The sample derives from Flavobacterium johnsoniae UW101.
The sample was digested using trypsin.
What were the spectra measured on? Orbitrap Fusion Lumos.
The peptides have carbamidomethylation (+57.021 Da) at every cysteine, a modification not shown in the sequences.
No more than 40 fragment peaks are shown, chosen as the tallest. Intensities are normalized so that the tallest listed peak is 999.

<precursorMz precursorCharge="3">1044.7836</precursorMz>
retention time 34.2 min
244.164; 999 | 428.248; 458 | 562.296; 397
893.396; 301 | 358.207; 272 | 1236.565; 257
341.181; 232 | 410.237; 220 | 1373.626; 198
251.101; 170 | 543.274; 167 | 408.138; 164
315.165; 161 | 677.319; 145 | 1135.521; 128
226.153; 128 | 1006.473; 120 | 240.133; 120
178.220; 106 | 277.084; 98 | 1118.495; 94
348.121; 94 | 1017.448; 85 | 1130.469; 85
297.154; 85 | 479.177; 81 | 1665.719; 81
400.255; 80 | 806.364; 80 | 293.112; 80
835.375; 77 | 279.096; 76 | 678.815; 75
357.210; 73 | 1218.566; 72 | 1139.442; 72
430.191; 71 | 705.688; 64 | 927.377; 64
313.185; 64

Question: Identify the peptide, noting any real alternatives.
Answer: GEKIDYEAEM[+15.9949]VADYEHTELSEDGFNPK
Estimated confidence: 0.99
Other candidates: n/a

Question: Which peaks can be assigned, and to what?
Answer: 226.153: y2-H2O | 244.164: y2 | 251.101: internal DY-CO | 277.084: internal EM[+15.9949] | 279.096: internal DY | 293.112: internal YE | 297.154: b3-H2O | 315.165: b3 | 341.181: y3-NH3 | 348.121: internal AEM[+15.9949] | 357.210: internal KID | 358.207: y3 | 400.255: a4 | 408.138: internal DYE | 410.237: b4-H2O | 428.248: b4 | 479.177: internal DYEA | 543.274: b5 | 562.296: y5 | 677.319: y6 | 806.364: y7 | 835.375: b7 | 893.396: y8 | 1006.473: y9 | 1017.448: b9-H2O | 1118.495: y10-NH3 | 1135.521: y10 | 1218.566: y11-H2O | 1236.565: y11 | 1373.626: y12 | 1665.719: y14

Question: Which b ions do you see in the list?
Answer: b3, b4, b5 and b7.